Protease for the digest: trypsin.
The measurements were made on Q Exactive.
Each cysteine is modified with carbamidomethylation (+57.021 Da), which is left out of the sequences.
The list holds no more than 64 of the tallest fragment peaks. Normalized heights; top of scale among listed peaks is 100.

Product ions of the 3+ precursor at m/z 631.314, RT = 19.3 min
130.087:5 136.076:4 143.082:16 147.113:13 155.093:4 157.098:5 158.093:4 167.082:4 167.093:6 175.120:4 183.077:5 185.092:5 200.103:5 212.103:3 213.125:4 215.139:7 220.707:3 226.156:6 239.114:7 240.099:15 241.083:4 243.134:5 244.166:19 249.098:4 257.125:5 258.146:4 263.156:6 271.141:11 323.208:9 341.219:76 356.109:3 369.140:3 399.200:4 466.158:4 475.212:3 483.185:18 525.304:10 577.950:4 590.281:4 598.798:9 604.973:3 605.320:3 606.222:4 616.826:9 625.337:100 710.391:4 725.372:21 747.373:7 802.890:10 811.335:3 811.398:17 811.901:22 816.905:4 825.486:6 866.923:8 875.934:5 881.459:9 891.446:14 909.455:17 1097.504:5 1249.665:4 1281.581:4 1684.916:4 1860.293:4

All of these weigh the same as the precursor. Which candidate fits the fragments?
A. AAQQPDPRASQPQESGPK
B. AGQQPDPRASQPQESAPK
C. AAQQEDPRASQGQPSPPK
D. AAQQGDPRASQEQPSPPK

C fits best.

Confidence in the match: almost certain, 99%
Ion assignments: y1-NH3 = 130.087; b2 = 143.082; y1 = 147.113; internal-PS-CO = 157.098; internal-PS-H2O = 167.082; internal-PS = 185.092; internal-AQ = 200.103; y2-H2O = 226.156; y2 = 244.166; internal-QQ = 257.125; y5++ = 263.156; b3 = 271.141; y3-H2O = 323.208; y3 = 341.219; b4 = 399.200; y5 = 525.304; y12-NH3++ = 616.826; y12++ = 625.337; y7 = 710.391; y14++ = 747.373; y15-NH3++ = 802.890; y15++ = 811.398; y15++ M+1 = 811.901; y16-NH3++ = 866.923; y12 = 1249.665